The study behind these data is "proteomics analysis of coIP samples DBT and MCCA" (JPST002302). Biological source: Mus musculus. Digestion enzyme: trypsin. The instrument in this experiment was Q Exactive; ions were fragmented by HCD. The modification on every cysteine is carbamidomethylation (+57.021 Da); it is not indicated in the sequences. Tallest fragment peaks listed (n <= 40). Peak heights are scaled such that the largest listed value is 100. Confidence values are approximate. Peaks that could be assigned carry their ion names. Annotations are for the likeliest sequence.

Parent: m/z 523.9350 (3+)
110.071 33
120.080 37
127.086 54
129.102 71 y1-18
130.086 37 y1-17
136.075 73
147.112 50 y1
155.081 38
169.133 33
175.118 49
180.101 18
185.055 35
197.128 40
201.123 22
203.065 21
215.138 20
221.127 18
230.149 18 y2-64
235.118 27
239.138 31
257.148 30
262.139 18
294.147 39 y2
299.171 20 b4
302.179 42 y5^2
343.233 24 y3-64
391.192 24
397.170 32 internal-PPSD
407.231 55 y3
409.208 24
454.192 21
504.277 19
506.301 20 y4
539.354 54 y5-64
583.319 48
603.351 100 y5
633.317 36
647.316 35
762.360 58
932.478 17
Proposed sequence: AGIGPPSDASNPVLM(ox)K, probability 90%
PTMs: oxidation on M15; Molecular formula: C67H112N18O23S; Calculated mass: 1568.7868 Da; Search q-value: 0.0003; Source protein: Titin (Ttn, A2ASS6); Position in protein: 22441-22456; Organism: Mus musculus